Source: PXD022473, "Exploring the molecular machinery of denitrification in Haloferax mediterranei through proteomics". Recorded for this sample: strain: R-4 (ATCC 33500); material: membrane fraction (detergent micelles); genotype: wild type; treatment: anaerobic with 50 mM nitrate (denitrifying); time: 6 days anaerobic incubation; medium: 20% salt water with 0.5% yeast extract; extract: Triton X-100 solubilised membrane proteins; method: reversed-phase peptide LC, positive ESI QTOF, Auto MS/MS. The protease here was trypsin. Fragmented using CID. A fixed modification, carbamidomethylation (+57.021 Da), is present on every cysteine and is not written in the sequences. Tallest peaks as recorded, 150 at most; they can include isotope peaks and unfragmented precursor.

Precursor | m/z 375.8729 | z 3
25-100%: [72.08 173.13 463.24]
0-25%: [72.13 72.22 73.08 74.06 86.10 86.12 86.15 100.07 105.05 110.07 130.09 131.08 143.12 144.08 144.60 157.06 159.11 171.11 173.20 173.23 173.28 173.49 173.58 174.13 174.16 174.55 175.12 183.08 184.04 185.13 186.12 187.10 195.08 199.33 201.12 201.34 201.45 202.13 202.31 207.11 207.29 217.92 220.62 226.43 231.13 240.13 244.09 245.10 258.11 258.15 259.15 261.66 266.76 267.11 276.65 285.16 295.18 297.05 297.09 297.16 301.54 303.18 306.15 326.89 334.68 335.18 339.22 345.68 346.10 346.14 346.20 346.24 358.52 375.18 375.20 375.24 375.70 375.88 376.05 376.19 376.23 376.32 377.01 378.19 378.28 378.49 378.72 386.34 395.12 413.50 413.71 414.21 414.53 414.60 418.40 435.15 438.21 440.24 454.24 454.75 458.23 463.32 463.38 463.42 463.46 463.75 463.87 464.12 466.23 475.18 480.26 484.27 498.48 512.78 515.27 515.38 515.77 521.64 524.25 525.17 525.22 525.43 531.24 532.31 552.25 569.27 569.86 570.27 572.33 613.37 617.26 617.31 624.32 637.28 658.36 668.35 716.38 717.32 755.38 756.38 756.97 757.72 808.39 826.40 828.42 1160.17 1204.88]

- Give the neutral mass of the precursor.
  In daltons, 1124.597, from (m/z − 1.00728) × 3.

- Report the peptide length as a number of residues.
  Residues: 11.

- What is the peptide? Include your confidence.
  {"TVVASVEHGAR": "very strong, 99%"}

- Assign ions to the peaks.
  72.08 (imm V), 73.08 (imm V M+1), 74.06 (a1), 110.07 (imm H), 143.12 (VA-28 internal), 171.11 (VA internal), 173.13 (a2), 175.12 (y1), 201.12 (b2), 220.62 (y4^2), 240.13 (VAS-18 internal), 258.15 (VAS internal), 303.18 (y3), 334.68 (y6^2), 378.19 (y7^2), 413.71 (y8^2), 440.24 (y4), 454.24 (y9-18^2), 454.75 (y9-18^2 M+1), 463.24 (y9^2), 512.78 (y10^2), 552.25 (y5-17), 569.27 (y5), 668.35 (y6), 755.38 (y7), 756.38 (y7 M+1), 826.40 (y8)

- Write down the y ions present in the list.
  y1, y3, y4, y5, y6, y7, y8, y9 and y10.

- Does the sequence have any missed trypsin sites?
  There are none.

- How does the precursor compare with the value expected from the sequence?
  Calculated m/z 375.8719 implies an error of +2.7 ppm.